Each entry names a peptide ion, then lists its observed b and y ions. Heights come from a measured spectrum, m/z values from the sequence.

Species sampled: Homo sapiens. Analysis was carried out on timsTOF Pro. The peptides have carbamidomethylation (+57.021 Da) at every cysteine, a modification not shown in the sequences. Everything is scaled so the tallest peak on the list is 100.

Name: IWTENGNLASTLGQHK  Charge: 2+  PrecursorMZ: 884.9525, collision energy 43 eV
284.172 100 y2
300.171 65 b2
401.218 64 b3
469.252 48 y4
530.261 45 b4
582.336 39 y5
683.383 45 y6
770.416 40 y7
841.453 29 y8
954.537 35 y9
1068.580 26 y10
1125.601 32 y11

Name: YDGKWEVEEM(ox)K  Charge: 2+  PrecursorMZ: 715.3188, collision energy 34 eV
279.098 35 b2
294.148 41 y2
336.119 41 b3
423.191 28 y3
464.214 55 b4
552.233 52 y4
650.293 59 b5
651.302 100 y5
779.336 39 b6
780.344 83 y6
878.404 7 b7
966.424 99 y7
1007.447 30 b8
1094.519 14 y8
1136.490 23 b9
1151.540 32 y9
1283.525 16 b10

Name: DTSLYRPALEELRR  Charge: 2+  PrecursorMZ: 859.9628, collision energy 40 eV
304.114 100 b3
417.198 52 b4
444.304 12 y3
573.347 28 y4
736.362 49 b6
1017.536 46 b9
1146.579 16 b10
1544.807 65 b13

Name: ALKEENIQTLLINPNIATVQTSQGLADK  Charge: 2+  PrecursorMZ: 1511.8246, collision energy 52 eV
503.282 84 y5
685.352 94 b6
798.436 41 b7
819.421 100 y8
947.479 55 y9
1140.626 94 b10
1218.632 47 y12
1253.710 22 b11
1366.794 47 b12
1480.837 43 b13
1542.812 59 y15

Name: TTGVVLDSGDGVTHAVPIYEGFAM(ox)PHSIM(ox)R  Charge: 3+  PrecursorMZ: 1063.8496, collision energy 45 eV
260.124 32 b3
359.193 35 b4
378.695 69 y6++
452.212 52 y7++
458.261 59 b5
487.731 19 y8++
522.270 51 y4
571.345 8 b6
589.776 41 y10++
670.328 33 b14++
686.372 49 b7
705.847 51 b15++
735.829 52 y12++
755.381 52 b16++
756.382 18 y6
773.404 55 b8
803.907 48 b17++
840.897 47 y14++
860.449 55 b18++
890.431 45 y15++
903.418 10 y7
945.452 17 b10
974.455 11 y8
994.479 47 y17++
1002.474 36 b11
1045.003 40 y18++
1101.542 36 b12
1108.547 63 b22++
1121.523 47 y9
1123.048 46 y20++
1144.066 38 b23++
1178.545 17 y10
1180.562 48 y21++
1209.073 54 y22++
1252.589 39 y23++
1307.587 55 y11
1310.102 54 y24++
1334.639 100 b26++
1339.649 22 b14
1366.644 56 y25++
1416.178 34 y26++
1494.223 49 y28++
1680.787 18 y14

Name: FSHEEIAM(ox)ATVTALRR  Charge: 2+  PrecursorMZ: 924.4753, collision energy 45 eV
372.167 26 b3
501.209 55 b4
515.341 53 y4
616.389 58 y5
630.252 46 b5
743.336 100 b6
814.373 89 b7
887.542 27 y8
1218.699 12 y11
1347.741 12 y12

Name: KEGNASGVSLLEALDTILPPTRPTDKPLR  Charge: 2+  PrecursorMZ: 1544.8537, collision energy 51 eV
385.256 52 y3
513.351 100 y4
982.579 90 y8
1185.611 65 b12
1277.732 54 y11

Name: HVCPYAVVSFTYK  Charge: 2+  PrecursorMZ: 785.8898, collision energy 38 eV
237.135 57 b2
310.176 73 y2
397.165 53 b3
411.224 48 y3
558.292 52 y4
645.324 100 y5
728.318 57 b6
744.393 72 y6
827.387 68 b7
843.461 30 y7
914.498 12 y8
926.455 31 b8
1174.614 30 y10
1334.645 28 y11

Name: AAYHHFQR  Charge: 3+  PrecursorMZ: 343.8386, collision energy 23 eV
294.156 13 y4++
303.178 14 y2
362.686 28 y5++
450.246 54 y3
587.305 100 y4
724.364 22 y5

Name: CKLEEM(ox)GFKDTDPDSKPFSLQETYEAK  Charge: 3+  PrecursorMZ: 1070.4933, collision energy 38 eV
402.217 6 b3
531.260 12 b4
611.304 21 y5
656.825 14 y11++
660.302 26 b5
735.816 34 b12++
870.428 26 y15++
949.419 62 b16++
1068.521 25 y9
1071.479 100 b18++
1114.996 17 b19++
1235.567 41 b21++
1275.589 21 y22++
1312.642 34 y11
1470.624 12 b12
1532.184 28 b26++

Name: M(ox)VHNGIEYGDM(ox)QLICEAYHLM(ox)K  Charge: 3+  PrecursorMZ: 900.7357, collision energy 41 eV
294.148 18 y2
334.663 36 b6++
384.170 20 b3
407.232 43 y3
498.213 50 b4
534.236 43 y8++
544.291 56 y4
555.234 14 b5
566.740 67 b10++
590.778 60 y9++
640.258 45 b11++
647.320 52 y10++
668.318 40 b6
704.287 58 b12++
707.354 16 y5
711.349 45 y11++
760.829 50 b13++
778.392 49 y6
784.867 46 y12++
797.361 100 b7
817.371 40 b14++
870.891 9 y14++
907.434 49 y7
960.424 33 b8
997.426 31 b17++
1017.446 15 b9
1067.465 23 y8
1101.997 19 y18++
1132.473 42 b10
1159.019 67 y19++
1180.549 65 y9
1204.029 22 b20++
1227.548 19 y20++
1279.508 18 b11
1293.633 36 y10